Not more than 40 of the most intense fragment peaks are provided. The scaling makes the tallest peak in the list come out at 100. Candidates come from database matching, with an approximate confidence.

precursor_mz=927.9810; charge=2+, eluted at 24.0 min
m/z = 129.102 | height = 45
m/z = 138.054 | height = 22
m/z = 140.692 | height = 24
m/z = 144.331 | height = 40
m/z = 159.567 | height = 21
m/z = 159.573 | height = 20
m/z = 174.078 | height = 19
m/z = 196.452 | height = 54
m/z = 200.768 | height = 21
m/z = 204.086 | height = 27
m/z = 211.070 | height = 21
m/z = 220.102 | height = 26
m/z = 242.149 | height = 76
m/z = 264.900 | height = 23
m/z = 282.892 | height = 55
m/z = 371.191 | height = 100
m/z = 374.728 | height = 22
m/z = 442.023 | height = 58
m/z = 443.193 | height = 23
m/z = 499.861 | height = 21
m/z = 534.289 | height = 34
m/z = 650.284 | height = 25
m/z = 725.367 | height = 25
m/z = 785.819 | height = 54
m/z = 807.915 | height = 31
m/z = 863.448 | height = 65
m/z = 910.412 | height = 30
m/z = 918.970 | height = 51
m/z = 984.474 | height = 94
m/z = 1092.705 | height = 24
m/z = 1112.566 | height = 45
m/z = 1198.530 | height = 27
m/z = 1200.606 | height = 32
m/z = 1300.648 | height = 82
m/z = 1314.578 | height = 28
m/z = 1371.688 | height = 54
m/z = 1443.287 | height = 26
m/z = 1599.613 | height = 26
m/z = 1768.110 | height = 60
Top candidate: LQELATSKPESHQATSK
Assignment confidence: 99%
Formula: C78H131N23O29 | Matched intensity: 41% | Cleavages seen: 8 of 16 | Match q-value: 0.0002 | Protein: Fatty acid synthase (FASN, A0A671VHI1) | Protein's organism: Sparus aurata | Neutral mass: 1853.947 Da
Peak annotations:
129.102	y1-H2O
242.149	b2
371.191	b3
534.289	y5
650.284	PESHQA internal
725.367	b13^2
918.970	prec-H2O^2
984.474	y9
1112.566	y10
1300.648	y12
1371.688	y13

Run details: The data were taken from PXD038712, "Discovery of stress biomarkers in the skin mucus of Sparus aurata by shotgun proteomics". This sample is of Sparus aurata origin. Experimental condition: material: skin mucus; treatment: repeated net-handling. The protease here was trypsin. Spectra were acquired on Q Exactive.